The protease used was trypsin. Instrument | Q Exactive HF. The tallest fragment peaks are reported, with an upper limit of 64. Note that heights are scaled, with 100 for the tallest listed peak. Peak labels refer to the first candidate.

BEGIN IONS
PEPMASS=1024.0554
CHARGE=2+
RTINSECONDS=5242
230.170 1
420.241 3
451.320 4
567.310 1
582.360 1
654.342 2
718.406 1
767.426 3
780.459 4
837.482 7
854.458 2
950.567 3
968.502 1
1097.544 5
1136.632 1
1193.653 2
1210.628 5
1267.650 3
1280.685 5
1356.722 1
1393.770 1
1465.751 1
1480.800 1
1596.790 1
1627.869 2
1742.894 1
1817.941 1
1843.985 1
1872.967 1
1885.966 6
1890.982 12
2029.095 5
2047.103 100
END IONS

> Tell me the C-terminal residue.
K, that is, lysine.

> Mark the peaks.
2047.103 [p] | 837.482 [y5] | 1210.628 [b9] | 1280.685 [y10] | 1097.544 [b8] | 451.320 [y1] | 780.459 [y4] | 767.426 [b4] | 1267.650 [b10] | 950.567 [y6] | 420.241 [b1] | 1193.653 [y9] | 654.342 [b3] | 854.458 [b5] | 1627.869 [y13] | 582.360 [y2] | 567.310 [b2] | 1596.790 [b13] | 1480.800 [y12] | 1136.632 [y8] | 1465.751 [b12] | 1393.770 [y11] | 968.502 [b7]

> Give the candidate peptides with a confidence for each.
[TMTpro]-DFSISGGELGPTMK[TMTpro] [99%]

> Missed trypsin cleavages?
The peptide contains none.